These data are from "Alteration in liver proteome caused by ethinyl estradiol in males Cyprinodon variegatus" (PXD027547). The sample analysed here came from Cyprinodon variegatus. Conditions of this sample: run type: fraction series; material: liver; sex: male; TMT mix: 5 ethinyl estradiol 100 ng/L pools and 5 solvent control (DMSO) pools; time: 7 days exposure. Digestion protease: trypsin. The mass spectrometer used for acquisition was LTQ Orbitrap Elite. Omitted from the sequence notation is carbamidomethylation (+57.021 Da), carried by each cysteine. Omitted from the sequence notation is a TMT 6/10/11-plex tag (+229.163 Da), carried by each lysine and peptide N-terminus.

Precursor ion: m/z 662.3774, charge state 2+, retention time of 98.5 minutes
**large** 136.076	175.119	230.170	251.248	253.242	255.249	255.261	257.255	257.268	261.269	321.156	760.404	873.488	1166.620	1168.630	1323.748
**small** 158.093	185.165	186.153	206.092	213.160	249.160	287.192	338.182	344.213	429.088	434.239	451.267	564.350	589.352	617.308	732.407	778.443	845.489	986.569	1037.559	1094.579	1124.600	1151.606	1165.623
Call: GGTTDVLLYR, 0.99
PTMs: only the fixed ones
Protein match: Cytochrome c oxidase subunit 7A1, mitochondrial (A0A3Q2FM07)
Position in protein: 45-54
Order not fixed by the main ion series: D5-V6
Ion assignments: 175.119 -> y1 | 338.182 -> y2 | 451.267 -> y3 | 564.350 -> y4 | 778.443 -> y6 | 1037.559 -> y9 | 287.192 -> b1 | 344.213 -> b2 | 760.404 -> b6 | 873.488 -> b7 | 986.569 -> b8 | 158.093 -> y1-NH3 | 321.156 -> y2-NH3 | 434.239 -> y3-NH3 | 732.407 -> a6 | 845.489 -> a7 | 1323.748 -> p | 136.076 -> imm. Y | 230.170 -> tag ion